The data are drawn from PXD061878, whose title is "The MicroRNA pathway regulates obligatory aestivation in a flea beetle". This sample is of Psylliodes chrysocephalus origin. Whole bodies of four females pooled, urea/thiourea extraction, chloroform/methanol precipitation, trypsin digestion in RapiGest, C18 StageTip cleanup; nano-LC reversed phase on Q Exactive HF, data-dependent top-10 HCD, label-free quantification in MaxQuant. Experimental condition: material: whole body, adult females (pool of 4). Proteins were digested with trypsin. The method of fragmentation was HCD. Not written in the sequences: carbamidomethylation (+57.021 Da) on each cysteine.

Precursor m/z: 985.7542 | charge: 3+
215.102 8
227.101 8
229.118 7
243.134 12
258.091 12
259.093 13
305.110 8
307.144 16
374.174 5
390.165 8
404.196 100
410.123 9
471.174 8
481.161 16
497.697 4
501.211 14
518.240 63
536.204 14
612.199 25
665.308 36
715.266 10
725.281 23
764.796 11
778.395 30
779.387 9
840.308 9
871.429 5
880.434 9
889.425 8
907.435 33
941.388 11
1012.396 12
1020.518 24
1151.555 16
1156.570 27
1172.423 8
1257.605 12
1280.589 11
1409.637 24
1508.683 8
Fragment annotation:
229.118,internal ID
243.134,internal LE
258.091,internal PC
259.093,internal EE
307.144,y2
374.174,internal EML
404.196,y3
410.123,b3
481.161,b4
501.211,y4-NH3
518.240,y4
612.199,b5
665.308,y5
725.281,b6
778.395,y6
840.308,b7
889.425,y7-H2O
907.435,y7
1012.396,b9
1020.518,y8
1151.555,y9
1172.423,b10
1280.589,y10
1409.637,y11
Proposed peptide: M(ox)MMAMIDTACSSTVEEMLEIFNPCK (0.55); else MMM(ox)AMIDTACSSTVEEMLEIFNPCK (0.20); else MM(ox)MAMIDTACSSTVEEMLEIFNPCK (0.20)
The site of the modification is ambiguous.
Species: Psylliodes chrysocephalus; Precursor neutral mass: 2954.241 Da